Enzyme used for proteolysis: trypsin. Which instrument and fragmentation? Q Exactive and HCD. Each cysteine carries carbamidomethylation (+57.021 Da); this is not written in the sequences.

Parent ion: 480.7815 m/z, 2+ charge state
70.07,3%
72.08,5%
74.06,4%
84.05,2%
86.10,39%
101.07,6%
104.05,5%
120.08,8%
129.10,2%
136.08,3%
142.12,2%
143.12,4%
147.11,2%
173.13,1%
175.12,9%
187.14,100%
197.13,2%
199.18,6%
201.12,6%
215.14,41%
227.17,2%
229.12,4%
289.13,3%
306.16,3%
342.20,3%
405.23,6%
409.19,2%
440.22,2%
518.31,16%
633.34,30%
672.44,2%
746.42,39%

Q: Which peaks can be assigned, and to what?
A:
175.12 → y1+
306.16 → y2+
405.23 → y3+
518.31 → y4+
633.34 → y5+
746.42 → y6+
215.14 → b2+
289.13 → y2-NH3+
197.13 → b2-H2O+
74.06 → a1+
187.14 → a2+
199.18 → int. LI-CO
201.12 → int. ID-CO
227.17 → int. LI
229.12 → int. ID
342.20 → int. LID
72.08 → imm(V)
86.10 → imm(L/I)
104.05 → imm(M)

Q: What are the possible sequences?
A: TLIDLVMR (secure)

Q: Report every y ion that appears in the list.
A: y1, y2, y3, y4, y5 and y6.

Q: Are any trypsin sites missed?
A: Zero missed sites.

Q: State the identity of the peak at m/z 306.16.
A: Peak m/z 306.16 -> y2+: the last 2 residues (MR), charge 1+.